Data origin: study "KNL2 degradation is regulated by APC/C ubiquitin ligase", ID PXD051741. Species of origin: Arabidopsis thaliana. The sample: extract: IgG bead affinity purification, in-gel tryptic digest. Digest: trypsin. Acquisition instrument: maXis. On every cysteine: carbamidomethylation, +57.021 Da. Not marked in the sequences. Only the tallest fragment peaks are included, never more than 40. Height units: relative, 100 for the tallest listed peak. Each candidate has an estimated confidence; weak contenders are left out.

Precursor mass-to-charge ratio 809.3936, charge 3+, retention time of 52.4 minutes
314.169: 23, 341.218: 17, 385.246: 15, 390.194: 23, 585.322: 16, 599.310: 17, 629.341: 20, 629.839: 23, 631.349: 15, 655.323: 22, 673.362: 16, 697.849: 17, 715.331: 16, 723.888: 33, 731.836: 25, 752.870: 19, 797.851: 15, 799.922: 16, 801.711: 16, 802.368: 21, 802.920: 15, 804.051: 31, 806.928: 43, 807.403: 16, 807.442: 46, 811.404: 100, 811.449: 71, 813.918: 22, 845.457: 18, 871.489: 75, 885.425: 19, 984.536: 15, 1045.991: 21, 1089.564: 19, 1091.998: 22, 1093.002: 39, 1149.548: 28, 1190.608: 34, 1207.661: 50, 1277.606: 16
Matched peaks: 1093.002 (y18^2) | 1149.548 (y19^2) | 390.194 (y4)
Best hit: KLDELRDEIEDEQYLFGGEK 60%